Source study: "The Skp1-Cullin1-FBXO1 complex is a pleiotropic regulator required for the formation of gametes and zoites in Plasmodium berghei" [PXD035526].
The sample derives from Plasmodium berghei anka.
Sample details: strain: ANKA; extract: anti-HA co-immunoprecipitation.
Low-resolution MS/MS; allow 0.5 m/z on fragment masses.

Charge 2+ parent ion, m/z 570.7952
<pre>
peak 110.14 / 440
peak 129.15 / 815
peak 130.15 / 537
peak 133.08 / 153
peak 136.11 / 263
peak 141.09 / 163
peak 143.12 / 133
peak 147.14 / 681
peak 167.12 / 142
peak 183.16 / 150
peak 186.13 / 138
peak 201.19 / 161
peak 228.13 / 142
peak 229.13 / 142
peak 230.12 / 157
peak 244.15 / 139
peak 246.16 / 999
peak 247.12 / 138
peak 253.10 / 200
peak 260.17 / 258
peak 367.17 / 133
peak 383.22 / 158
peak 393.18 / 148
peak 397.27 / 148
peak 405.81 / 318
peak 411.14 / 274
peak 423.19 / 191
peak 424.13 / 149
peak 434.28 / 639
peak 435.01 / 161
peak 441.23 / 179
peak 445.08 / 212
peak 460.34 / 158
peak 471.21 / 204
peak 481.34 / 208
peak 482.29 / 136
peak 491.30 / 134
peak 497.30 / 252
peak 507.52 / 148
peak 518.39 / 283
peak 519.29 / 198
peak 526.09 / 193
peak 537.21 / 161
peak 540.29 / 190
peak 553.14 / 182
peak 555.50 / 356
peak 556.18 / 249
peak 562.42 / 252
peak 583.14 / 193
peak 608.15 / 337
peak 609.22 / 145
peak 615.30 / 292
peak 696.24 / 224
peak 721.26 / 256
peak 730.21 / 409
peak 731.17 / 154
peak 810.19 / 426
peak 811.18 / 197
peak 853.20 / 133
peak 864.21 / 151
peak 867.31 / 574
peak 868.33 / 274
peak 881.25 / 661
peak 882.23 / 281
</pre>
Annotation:
m/z 147.14: y1
m/z 260.17: y2
m/z 445.08: y4
m/z 615.30: y6
m/z 730.21: y7
m/z 867.31: y8
m/z 434.28: y8^2+
m/z 411.14: b3
m/z 526.09: b4
m/z 583.14: b5
m/z 696.24: b6
m/z 810.19: b7
m/z 405.81: b7^2+
m/z 881.25: b8
m/z 129.15: y1-H2O
m/z 393.18: b3-H2O
m/z 864.21: b8-NH3
m/z 133.08: a1
m/z 246.16: a2
m/z 383.22: a3
m/z 110.14: H immonium
m/z 731.17: y7 iso1
m/z 811.18: b7 iso1
m/z 868.33: y8 iso1
m/z 882.23: b8 iso1
Peptide: C[Carbamidomethyl]IHDGINAIK (prob. 99%)
Molecular formula: C48H81N15O15S | Precursor error: +0.1 ppm | Intensity explained: 55% | Order taken from the database: C1-I2